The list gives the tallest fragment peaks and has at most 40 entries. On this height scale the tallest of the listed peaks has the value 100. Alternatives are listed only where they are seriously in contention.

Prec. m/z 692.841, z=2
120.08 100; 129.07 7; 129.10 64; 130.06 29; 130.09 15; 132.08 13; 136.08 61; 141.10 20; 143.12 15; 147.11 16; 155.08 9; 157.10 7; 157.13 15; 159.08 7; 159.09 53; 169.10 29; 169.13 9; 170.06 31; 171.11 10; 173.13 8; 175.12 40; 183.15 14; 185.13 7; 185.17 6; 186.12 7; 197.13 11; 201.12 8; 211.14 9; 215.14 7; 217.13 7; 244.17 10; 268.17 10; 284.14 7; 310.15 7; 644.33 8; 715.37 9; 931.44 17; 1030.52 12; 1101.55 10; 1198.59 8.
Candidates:
- WPAVSEAPWWR, probability 99%
Modified residues: none; Monoisotopic mass: 1383.6724 Da; Matched intensity: 24%; Backbone bonds with an ion: 7 of 10; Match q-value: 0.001; Observed mass: 1383.667 Da
Explained peaks: 159.09 [imm. W] | 175.12 [y1] | 268.17 [internal PAV] | 284.14 [b2] | 644.33 [y4] | 715.37 [y5] | 931.44 [y7] | 1030.52 [y8] | 1101.55 [y9] | 1198.59 [y10]

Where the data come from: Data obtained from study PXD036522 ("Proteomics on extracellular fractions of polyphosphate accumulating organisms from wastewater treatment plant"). Sample conditions: organism: polyphosphate accumulating organism enrichment (Ca. Accumulibacter, Dechloromonas); material: extracellular polymeric substances of enrichment biomass; treatment: 13C-acetate labelling; medium: mineral medium with acetate and yeast extract; setting: anaerobic-aerobic sequencing batch reactor, end of aerobic phase; extract: alkaline EPS extraction (0.1 M NaOH, 80 °C). Digested with trypsin. The fragmentation method was HCD, and the measurements were made on Q Exactive.